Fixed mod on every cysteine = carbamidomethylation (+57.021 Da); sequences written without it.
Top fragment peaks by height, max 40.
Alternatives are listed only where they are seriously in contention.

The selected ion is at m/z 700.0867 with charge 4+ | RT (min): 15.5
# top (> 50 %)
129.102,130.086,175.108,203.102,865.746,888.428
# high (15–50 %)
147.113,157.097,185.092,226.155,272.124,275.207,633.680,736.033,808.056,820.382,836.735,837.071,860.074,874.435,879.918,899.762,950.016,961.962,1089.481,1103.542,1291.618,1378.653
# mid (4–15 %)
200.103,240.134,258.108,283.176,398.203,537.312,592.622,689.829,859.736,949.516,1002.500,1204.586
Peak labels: y1-H2O at 129.102 | y1-NH3 at 130.086 | y1 at 147.113 | a2 at 175.108 | b2-H2O at 185.092 | b2 at 203.102 | internal-PK at 226.155 | internal-QQ(+0.98) at 258.108 | b3-H2O at 272.124 | y2 at 275.207 | internal-GPK at 283.176 | internal-DGPK at 398.203 | y16+++ at 592.622 | y12++ at 689.829 | y23+++ at 836.735 | y23+++ iso1 at 837.071 | y24+++ at 865.746 | y7 at 874.435 | y16-NH3++ at 879.918 | y16++ at 888.428 | y17++ at 961.962 | y8 at 1002.500 | y9 at 1103.542 | y10 at 1204.586 | y11 at 1291.618 | y12 at 1378.653
First choice: TTSSTDGPKFPGDKSSTTQNNNQQ(+0.98)KK (confidence 20%) or TTSSTDGPKFPGDKSSTTQNNN(+0.98)QQKK (confidence 20%) or TTSSTDGPKFPGDKSSTTQNN(+0.98)NQQKK (confidence 20%) or TTSSTDGPKFPGDKSSTTQN(+0.98)NNQQKK (confidence 15%) or something unlisted (confidence 25%)

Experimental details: Source organism: Homo sapiens. Sample conditions: clinical group: histologically normal; time: fetal; material: testis; extract: basic reversed-phase peptide fractionation; method: basic reversed-phase fractionation, LTQ Orbitrap Elite; fraction: 09. The protein sample was treated with trypsin for digestion. Ions fragmented via HCD.